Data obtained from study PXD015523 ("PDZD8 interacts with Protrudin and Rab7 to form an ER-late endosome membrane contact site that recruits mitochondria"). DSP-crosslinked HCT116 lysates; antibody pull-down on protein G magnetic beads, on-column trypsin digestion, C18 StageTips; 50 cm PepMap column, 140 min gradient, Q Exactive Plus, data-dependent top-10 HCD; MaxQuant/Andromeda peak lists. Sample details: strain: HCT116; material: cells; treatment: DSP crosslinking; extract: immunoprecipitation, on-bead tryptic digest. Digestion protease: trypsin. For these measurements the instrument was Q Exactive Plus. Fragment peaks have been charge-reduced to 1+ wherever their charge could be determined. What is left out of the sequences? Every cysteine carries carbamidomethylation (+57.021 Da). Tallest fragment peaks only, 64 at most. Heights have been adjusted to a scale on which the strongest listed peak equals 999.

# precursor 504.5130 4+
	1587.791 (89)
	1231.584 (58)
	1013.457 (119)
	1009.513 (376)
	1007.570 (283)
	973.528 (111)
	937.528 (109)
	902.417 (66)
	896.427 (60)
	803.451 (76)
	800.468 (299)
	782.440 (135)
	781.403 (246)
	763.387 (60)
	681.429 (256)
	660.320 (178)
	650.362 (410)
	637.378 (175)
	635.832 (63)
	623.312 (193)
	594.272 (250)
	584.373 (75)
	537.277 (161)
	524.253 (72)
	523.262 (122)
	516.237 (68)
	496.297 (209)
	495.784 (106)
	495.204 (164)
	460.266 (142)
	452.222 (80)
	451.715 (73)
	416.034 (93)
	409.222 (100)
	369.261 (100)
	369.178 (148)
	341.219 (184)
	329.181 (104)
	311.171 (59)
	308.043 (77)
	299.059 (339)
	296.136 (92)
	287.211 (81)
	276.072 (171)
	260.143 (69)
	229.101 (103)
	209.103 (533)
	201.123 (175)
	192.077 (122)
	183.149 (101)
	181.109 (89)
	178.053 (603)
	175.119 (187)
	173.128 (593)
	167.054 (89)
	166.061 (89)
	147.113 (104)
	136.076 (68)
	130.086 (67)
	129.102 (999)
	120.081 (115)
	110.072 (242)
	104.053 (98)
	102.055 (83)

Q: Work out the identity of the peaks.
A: 175.119: y1 +R, 452.222: y3 +YN, 523.262: y4 +A, 660.320: y5 +H, 902.417: y8 +NGA, 451.715: y8(2+), 516.237: y9(2+) +E, 1231.584: y11 +SL, 1587.791: y14 +KDL, 201.123: b2 +SL, 1013.457: y9-H2O, 173.128: a2, 102.055: imm E, 110.072: imm H, 136.076: imm Y

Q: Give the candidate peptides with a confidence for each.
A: SLLNKDLSLENGAHAYNR
Estimated confidence: very strong